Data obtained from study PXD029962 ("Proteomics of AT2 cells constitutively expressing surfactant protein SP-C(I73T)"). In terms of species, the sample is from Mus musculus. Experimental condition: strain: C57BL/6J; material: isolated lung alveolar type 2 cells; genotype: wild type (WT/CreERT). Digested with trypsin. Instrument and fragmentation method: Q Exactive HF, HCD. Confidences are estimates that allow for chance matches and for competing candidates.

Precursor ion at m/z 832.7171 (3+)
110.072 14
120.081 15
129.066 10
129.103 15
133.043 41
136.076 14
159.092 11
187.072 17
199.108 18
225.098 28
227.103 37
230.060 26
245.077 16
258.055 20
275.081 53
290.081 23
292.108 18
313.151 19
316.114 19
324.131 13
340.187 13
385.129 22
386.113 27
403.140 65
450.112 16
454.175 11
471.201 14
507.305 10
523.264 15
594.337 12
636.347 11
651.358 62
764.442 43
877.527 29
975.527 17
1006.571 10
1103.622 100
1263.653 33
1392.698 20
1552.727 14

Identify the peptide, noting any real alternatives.
C[Carbamidomethyl]NQIADELC[Carbamidomethyl]EC[Carbamidomethyl]PELLGSGFRK
Conf.: high

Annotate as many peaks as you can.
y4 at 507.305; y5 at 594.337; y6 at 651.358; y7 at 764.442; y8 at 877.527; y9 at 1006.571; y10 at 1103.622; y11 at 1263.653; y12 at 1392.698; y13 at 1552.727; b2 at 275.081; b3 at 403.140; y1-H2O at 129.103; b2-NH3 at 258.055; b3-H2O at 385.129; b3-NH3 at 386.113; a1 at 133.043; int(AD) at 187.072; int(PE-CO) at 199.108; int(PE) at 227.103; int(DE) at 245.077; int(C[Carbamidomethyl]E) at 290.081; int(ADE) at 316.114; int(PEL) at 340.187; int(C[Carbamidomethyl]EC[Carbamidomethyl]) at 450.112; imm. F at 120.081

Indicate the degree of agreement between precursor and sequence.
theoretical_mz=832.7154; error=+2.1 ppm.

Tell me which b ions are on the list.
b2 and b3.